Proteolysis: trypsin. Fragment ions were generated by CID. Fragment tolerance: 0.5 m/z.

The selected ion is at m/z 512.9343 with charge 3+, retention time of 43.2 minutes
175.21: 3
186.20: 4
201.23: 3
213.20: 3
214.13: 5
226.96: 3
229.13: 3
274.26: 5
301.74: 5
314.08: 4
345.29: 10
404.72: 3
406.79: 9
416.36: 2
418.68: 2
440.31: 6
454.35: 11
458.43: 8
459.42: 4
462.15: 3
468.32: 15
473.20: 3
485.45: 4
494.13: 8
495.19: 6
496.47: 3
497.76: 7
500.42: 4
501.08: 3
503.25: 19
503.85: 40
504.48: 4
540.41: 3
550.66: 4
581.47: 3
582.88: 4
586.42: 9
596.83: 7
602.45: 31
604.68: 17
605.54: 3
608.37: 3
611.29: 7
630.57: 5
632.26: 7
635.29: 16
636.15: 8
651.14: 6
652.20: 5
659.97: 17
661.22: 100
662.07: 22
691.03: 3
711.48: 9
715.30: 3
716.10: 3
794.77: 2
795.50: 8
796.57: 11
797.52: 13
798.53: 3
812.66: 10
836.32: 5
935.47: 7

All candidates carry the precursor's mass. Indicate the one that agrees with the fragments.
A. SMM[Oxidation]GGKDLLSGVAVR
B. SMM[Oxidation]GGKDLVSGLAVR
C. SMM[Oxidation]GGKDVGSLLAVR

B, peptide SMM[Oxidation]GGKDLVSGLAVR. Ion types: b and y; matched: 11 for A, 16 for B and 12 for C.

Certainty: 90%
Other possibilities: SM[Oxidation]MGGKDLVSGLAVR (confidence 5%)
Fragment annotation (best match): y1 (175.21), y2 (274.26), y3 (345.29), y4 (458.43), b9++ (468.32), b11++ (540.41), y12++ (586.42), b12++ (596.83), y6 (602.45), b6 (608.37), y13++ (659.97), y8-H2O (796.57), y8-NH3 (797.52), y8-NH3 isotope (798.53), b8 (836.32), b9 (935.47)